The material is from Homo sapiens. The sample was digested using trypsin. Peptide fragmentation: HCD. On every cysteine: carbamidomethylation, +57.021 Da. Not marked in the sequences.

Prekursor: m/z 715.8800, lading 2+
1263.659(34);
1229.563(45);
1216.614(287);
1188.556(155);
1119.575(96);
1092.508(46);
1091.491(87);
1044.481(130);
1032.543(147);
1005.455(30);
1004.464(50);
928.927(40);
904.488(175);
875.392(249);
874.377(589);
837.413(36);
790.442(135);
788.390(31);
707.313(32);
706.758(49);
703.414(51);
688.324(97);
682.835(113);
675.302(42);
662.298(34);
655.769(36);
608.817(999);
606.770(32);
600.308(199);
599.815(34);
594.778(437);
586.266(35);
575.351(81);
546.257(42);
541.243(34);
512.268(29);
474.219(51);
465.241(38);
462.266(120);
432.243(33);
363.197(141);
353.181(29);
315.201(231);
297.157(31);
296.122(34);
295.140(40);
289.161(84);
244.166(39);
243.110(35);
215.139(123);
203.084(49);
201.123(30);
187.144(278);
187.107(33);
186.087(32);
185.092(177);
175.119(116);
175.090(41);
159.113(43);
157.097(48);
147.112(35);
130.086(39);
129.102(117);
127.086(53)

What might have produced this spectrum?
TIPSQNSQIVTSR - 99%

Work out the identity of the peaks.
- 157.097: internal-PS-CO
- 175.119: y1
- 185.092: internal-PS
- 187.144: a2
- 201.123: internal-VT
- 215.139: b2
- 243.110: internal-QN
- 363.197: y3
- 462.266: y4
- 575.351: y5
- 599.815: y11-H2O++
- 600.308: y11-NH3++
- 608.817: y11++
- 703.414: y6
- 790.442: y7
- 904.488: y8
- 1032.543: y9
- 1119.575: y10

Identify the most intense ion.
At m/z 608.817 the ion is y11++, which denotes the last 11 residues (PSQNSQIVTSR), charge 2+.

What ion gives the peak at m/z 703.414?
At m/z 703.414 the ion is y6, which denotes the last 6 residues (QIVTSR), charge 1+.

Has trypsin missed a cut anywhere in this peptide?
None were missed.

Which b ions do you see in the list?
b2.